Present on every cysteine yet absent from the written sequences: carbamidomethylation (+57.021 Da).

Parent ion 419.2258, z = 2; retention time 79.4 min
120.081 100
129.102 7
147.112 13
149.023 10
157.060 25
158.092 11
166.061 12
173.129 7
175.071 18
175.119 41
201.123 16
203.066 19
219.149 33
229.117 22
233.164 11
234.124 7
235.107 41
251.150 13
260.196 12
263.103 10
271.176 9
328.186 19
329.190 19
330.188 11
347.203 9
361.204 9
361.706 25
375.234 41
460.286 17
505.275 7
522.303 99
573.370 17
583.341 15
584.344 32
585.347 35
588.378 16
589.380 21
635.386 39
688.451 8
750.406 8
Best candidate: DLSSIFR [0.70]
Observed mass: 836.437 Da
Fragment assignments: 120.08 is F immonium; 158.09 is y1-NH3; 175.12 is y1; 201.12 is a2; 229.12 is b2; 361.71 is y6(2+); 505.28 is y4-NH3; 522.30 is y4

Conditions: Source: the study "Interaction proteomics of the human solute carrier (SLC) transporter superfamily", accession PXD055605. Organism: Homo sapiens. Conditions of this sample: strain: HEK 293 Jump In T-REx; material: cells; genotype: overexpression of strep-HA-tagged SLC15A3; treatment: doxycycline induction; dose: 1 µg/mL doxycycline; time: 24 h induction; medium: high-glucose DMEM with 10% FBS; extract: StrepTactin affinity purification. The protease here was trypsin. The instrument was Q Exactive, and the fragmentation method was HCD.